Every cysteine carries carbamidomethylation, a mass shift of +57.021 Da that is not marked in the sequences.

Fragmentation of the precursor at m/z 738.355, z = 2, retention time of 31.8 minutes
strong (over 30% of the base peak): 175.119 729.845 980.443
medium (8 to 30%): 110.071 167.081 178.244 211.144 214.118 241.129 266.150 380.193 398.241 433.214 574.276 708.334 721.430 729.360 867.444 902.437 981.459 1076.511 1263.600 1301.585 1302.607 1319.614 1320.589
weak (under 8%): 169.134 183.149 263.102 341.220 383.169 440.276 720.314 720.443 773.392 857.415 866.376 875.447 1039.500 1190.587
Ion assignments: 110.071 = immonium H | 175.119 = y1+ | 383.169 = b3-NH3+ | 574.276 = y4+ | 729.360 = p-H2O++ | 729.845 = p-NH3++ | 773.392 = b6+ | 866.376 = y6+ | 902.437 = b7+ | 1039.500 = b8+ | 1076.511 = y8+ | 1301.585 = b10+ | 1319.614 = y10+
Best match: RENPLYEHFDR
Assignment confidence: confident, 99%
Modifications: none
Elemental formula: C65H94N20O20
Bonds covered: 7 of 10
Order not shown by the fragments: E2-N3, P4-L5, F9-D10

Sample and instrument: This sample is of Moorella thermoacetica ATCC 39073 origin. The sample: strain: ATCC 39073. The peptides come from proteins digested with trypsin. The mass spectrometer used was Orbitrap Fusion Lumos, with HCD as the fragmentation method.